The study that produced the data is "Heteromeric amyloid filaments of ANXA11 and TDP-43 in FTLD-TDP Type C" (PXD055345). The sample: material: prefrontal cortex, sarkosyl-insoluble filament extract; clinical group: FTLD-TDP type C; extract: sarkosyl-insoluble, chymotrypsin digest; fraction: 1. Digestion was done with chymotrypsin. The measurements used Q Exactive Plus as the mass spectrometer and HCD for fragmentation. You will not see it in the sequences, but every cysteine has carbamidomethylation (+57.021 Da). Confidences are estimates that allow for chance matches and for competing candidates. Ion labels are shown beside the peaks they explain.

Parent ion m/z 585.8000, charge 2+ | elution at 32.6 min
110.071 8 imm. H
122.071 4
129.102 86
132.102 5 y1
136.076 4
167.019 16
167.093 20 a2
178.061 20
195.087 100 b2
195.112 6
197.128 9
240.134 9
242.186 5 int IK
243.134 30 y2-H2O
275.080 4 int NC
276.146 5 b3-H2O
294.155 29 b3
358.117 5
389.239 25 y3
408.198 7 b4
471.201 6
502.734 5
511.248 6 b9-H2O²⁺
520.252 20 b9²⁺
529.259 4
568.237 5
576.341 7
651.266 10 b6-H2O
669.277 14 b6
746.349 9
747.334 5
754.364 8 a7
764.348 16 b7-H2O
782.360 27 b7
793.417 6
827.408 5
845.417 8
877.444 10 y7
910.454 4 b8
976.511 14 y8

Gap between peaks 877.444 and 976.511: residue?
Observed difference: 99.067. Matching residue: valine (V). Residue mass: 99.068.

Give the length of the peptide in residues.
It contains 10 residues.

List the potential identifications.
GHVNCTIKEL
Probability correct: 0.99

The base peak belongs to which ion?
Peak at m/z 195.087, assigned b2: the first 2 residues (GH), charge 1+.

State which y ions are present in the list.
y1, y3, y7 and y8.